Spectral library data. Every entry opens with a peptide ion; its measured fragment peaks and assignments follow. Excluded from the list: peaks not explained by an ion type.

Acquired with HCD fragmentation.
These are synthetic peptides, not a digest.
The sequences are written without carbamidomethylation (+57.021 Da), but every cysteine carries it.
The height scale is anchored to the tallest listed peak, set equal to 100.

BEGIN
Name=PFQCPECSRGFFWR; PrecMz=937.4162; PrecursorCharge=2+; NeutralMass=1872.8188
[928.906,100] precursor-NH3 2+
[175.118,25] y1
[928.422,21] precursor-H2O 2+
[1324.587,19] y10-NH3
[373.184,13] b3
[533.212,11] b4
[759.311,10] b6
[712.356,10] y5
[245.127,9] b2
[1699.714,6] b13
[671.817,6] y10 2+ 13C
[508.259,6] y3
[558.268,6] y8 2+
[1484.637,6] y11-NH3
[217.132,6] a2
[888.905,5] y13 2+
[1115.521,5] y8
[1098.493,5] y8-NH3
[1342.612,4] y10 13C
[1341.611,4] y10
[671.311,4] y10 2+
[662.789,4] y10-NH3 2+
[815.340,4] y12 2+
[630.277,4] b5
END
How sure: 0.99